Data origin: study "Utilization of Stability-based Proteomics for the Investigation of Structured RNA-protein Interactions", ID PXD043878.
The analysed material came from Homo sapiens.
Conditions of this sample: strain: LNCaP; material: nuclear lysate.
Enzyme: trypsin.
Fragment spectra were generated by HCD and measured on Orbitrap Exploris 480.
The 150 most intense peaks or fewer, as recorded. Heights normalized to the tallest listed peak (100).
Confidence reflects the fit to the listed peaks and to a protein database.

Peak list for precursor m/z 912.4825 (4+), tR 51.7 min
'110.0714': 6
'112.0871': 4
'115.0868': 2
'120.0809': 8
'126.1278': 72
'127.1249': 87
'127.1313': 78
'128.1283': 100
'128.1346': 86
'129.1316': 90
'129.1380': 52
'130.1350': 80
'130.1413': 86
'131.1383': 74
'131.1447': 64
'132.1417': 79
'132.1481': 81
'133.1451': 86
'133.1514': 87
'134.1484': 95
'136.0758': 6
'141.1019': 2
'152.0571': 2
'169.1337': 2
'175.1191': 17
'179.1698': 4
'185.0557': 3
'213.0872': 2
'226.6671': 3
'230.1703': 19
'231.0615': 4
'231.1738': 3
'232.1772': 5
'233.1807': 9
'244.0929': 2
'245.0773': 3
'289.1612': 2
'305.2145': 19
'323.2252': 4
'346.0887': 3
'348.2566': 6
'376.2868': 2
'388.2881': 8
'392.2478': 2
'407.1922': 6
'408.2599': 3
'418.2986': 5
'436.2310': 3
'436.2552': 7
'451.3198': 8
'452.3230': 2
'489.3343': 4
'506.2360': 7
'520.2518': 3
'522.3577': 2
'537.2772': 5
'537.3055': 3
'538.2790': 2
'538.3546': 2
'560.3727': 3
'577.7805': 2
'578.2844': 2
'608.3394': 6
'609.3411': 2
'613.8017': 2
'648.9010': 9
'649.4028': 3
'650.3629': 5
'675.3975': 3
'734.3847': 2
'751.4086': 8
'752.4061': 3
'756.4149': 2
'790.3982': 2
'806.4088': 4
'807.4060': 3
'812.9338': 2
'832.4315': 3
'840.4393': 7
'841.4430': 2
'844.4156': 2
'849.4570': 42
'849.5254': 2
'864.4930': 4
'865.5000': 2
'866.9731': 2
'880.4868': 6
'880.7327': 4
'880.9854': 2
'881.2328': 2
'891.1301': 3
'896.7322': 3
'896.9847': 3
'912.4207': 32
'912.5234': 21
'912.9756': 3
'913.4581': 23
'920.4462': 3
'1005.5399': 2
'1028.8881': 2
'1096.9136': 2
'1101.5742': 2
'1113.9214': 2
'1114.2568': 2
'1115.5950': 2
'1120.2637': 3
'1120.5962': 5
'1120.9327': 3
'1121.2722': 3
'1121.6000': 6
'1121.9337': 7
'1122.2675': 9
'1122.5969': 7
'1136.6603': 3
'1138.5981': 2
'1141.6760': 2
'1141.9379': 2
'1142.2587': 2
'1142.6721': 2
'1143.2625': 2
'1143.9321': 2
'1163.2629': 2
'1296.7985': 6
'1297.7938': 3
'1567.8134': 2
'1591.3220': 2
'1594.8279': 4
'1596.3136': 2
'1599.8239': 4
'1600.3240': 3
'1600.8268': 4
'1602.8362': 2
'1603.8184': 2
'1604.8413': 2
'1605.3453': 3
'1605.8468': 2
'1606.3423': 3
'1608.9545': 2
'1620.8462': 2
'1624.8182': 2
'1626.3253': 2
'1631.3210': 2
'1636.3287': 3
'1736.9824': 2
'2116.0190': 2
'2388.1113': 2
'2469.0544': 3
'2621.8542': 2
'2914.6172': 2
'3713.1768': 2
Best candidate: [+304.2071]-MTAM[+15.9949]DNASK[+304.2071]NASEM[+15.9949]IDK[+304.2071]LTLTFNR (probable)
Modifications: a TMTpro tag on the N-terminus, oxidation on M4, a TMTpro tag on K9, oxidation on M14 and a TMTpro tag on K17
Chemical formula: C136[13C]21H263N35[15N]6O50S3
Error: +0.6 ppm
Backbone bonds with an ion: 11 of 23
Source protein: ATP synthase F(1) complex subunit gamma, mitochondrial (ATP5F1C, P36542)
Location: 254-277
Observed mass: 3645.901 Da
Order taken from the database: M4-D16
Assignments: 112.0871 -> imm. R-NH3, 120.0809 -> imm. F, 126.1278 -> reporter, 127.1249 -> reporter, 127.1313 -> reporter, 128.1283 -> reporter, 128.1346 -> reporter, 129.1316 -> reporter, 129.1380 -> reporter, 130.1350 -> reporter, 130.1413 -> reporter, 131.1383 -> reporter, 131.1447 -> reporter, 132.1417 -> reporter, 132.1481 -> reporter, 133.1451 -> reporter, 133.1514 -> reporter, 134.1484 -> reporter, 175.1191 -> y1, 289.1612 -> y2, 305.2145 -> cleaved tag, 408.2599 -> a1, 436.2310 -> y3, 436.2552 -> b1, 520.2518 -> y4-NH3, 537.2772 -> y4, 537.3055 -> b2, 538.2790 -> y4 isotope, 608.3394 -> b3, 609.3411 -> b3 isotope, 648.9010 -> y8++, 649.4028 -> y8++ isotope, 650.3629 -> y5, 734.3847 -> y6-NH3, 751.4086 -> y6, 752.4061 -> y6 isotope, 806.4088 -> b5-CH4SO, 807.4060 -> b5-CH4SO isotope, 864.4930 -> y7, 865.5000 -> y7 isotope, 920.4462 -> b6-CH4SO, 1120.2637 -> b22+++, 1120.5962 -> b22+++ isotope, 1120.9327 -> b22+++ 2nd isotope, 1121.2722 -> b22+++ 3rd isotope, 1296.7985 -> y8, 1297.7938 -> y8 isotope, 1736.9824 -> y12-CH4SO